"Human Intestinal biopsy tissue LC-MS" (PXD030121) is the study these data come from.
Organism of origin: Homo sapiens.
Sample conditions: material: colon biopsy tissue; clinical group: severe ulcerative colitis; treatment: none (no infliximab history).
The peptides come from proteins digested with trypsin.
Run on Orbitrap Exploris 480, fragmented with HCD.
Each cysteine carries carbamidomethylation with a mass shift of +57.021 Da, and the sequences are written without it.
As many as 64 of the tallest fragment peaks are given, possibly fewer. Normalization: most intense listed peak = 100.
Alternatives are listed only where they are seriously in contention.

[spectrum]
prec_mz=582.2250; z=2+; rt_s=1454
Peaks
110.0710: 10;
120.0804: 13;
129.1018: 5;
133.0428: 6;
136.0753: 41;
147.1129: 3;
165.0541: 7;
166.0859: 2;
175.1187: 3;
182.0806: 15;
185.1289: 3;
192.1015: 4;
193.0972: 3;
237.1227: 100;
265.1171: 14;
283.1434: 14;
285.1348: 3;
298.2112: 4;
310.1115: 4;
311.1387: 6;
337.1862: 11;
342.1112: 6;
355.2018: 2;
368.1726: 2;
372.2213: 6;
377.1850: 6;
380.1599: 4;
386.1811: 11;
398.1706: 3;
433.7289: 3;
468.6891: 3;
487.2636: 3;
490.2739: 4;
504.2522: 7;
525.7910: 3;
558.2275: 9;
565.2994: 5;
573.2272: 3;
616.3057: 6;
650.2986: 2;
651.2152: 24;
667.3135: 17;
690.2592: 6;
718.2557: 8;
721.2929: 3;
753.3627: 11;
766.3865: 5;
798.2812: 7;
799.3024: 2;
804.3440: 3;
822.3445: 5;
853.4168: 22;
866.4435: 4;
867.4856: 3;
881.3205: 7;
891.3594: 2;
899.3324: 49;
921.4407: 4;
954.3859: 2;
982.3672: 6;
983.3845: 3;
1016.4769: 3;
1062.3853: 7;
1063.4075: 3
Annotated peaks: 182.0806 y1 +Y, 342.1112 y2 +C, 651.2152 y5 +HGD, 798.2812 y6 +F, 899.3324 y7 +T, 1062.3853 y8 +Y, 265.1171 b2 +TY, 650.2986 b5 +TFH, 822.3445 b7 +GD, 982.3672 b8 +C, 881.3205 y7-H2O, 237.1227 a2, 573.2272 parent-H2O^2+, 285.1348 FH internal, 310.1115 HGD internal, 368.1726 TFH-H2O internal, 386.1811 TFH internal, 110.0710 Imm-H, 120.0804 Imm-F, 133.0428 Imm-C(cam), 136.0753 Imm-Y
Candidates:
  TYTFHGDCY	99%
Precursor error: -3.0 ppm; Intensity explained: 59%; Bond coverage: 7 of 8; Protein match: Mucin-2 (MUC2, Q02817); Position in protein: 406-414; Order taken from the database: G6-D7